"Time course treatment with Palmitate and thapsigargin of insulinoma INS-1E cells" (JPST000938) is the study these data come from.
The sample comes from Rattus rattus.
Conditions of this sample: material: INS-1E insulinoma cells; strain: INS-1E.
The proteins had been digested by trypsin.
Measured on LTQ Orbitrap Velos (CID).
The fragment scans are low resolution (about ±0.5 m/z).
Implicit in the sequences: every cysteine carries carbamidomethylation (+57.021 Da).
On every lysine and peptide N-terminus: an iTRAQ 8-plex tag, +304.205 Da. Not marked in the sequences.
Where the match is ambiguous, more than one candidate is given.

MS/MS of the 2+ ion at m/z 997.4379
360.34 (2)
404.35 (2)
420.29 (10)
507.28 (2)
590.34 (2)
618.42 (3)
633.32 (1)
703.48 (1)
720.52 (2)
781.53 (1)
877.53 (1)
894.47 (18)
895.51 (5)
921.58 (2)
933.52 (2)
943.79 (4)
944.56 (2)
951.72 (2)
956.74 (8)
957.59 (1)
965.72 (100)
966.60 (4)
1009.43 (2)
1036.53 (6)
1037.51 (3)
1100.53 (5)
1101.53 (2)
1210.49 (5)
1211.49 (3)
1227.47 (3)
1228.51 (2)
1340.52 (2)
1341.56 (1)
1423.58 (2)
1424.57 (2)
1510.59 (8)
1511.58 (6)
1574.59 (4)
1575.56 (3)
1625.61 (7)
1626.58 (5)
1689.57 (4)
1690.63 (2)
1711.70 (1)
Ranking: {"DSM(ox)IW(diox)DCTCIGAGR": 0.90}
Calculated mass: 1992.8646 Da; Protein: Fibronectin (Fn1, P04937); Location: 118-131; Measured neutral mass: 1992.861 Da; Stretches of unproven order: C7-T8, C9-R14
Fragment assignments:
y8	894.47
b1	420.29
y8 iso1	895.51
y10-NH3	1210.49
b6	1100.53
y13	1574.59
y13 iso1	1575.56
y10-NH3 iso1	1211.49
y10	1227.47
y11	1340.52
b6 iso1	1101.53
y9	1009.43
b2	507.28
y10 iso1	1228.51
y6	633.32
y11 iso1	1341.56